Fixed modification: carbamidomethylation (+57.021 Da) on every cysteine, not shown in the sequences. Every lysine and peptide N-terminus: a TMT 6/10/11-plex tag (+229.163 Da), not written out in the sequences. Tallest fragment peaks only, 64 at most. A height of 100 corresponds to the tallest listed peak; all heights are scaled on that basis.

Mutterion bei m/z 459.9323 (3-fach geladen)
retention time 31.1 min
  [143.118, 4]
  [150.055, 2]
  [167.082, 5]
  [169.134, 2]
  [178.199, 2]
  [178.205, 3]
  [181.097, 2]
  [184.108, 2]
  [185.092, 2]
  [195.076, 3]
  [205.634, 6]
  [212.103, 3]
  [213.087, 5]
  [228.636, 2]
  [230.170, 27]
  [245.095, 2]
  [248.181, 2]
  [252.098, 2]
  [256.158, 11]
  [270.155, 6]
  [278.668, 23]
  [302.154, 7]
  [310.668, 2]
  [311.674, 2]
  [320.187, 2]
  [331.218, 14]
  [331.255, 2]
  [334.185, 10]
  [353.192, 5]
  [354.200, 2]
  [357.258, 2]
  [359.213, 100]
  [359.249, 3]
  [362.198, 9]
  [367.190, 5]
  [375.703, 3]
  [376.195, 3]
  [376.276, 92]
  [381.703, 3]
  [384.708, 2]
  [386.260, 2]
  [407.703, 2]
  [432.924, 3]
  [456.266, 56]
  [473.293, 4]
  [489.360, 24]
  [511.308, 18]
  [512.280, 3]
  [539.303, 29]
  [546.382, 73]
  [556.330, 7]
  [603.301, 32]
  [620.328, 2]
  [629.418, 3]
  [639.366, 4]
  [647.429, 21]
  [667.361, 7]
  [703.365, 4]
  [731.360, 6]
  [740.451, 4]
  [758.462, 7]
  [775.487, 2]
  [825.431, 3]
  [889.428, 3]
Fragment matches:
376.276 y1 +K
489.360 y2 +I
546.382 y3 +G
647.429 y4 +T
775.487 y5 +Q
359.213 b1 +E
456.266 b2 +P
603.301 b3 +M[+15.9949]
731.360 b4 +Q
889.428 b6 +TG
359.249 y1-17
629.418 y4-18
758.462 y5-17
539.303 b3-64
667.361 b4-64
825.431 b6-64
331.218 a1
703.365 a4
245.095 internal-PM[+15.9949]
230.170 cleaved tag
Candidates:
#1 EPM[+15.9949]QTGIK - 0.95
PTMs: oxidation on M3
Elemental formula: C54[13C]8H106N12[15N]2O18S
Explained intensity: 72%
Cleavages seen: 7 of 7
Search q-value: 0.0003
Measured neutral mass: 1376.775 Da
Stretches of unproven order: none

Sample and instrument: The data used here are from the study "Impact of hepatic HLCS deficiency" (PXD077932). Species sampled: Mus musculus. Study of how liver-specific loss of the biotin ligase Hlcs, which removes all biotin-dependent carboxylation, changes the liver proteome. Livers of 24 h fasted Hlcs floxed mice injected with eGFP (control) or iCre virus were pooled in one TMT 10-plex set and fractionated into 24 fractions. Experimental condition: run type: fraction series; material: liver; genotype: Hlcs floxed; time: 24 h fasted; tmt mix: eGFP-injected control and iCre-injected Hlcs liver knockout; fraction: 15. The enzyme used for digestion was trypsin. Run on Orbitrap Fusion Lumos, fragmented with HCD.